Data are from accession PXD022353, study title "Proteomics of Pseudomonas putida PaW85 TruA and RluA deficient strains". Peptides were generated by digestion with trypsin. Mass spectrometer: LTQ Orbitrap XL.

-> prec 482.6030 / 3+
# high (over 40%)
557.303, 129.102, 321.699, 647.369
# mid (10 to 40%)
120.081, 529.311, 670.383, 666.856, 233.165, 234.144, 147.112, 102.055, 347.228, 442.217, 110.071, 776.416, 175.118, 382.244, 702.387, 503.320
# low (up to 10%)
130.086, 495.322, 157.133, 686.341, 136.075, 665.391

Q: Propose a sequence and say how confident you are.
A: IGRTEIEGSGVLSK
Reliability: 0.99

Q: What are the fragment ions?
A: immonium E 102.06, y1-H2O 129.10, y1-NH3 130.09, y1 147.11, y2 234.14, y3 347.23, y5 503.32, a5 529.31, b5 557.30, y7 647.37, y13^2 666.86, b6 670.38, y8 776.42

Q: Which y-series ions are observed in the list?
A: y1, y2, y3, y5, y7, y8 and y13.

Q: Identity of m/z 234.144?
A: The signal at m/z 234.144 is annotated y2: the last 2 residues (SK), charge 1+.

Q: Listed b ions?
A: b5 and b6.

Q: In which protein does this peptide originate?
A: DNA-directed RNA polymerase subunit beta (rpoB, Q88QP2), residues 414 to 427.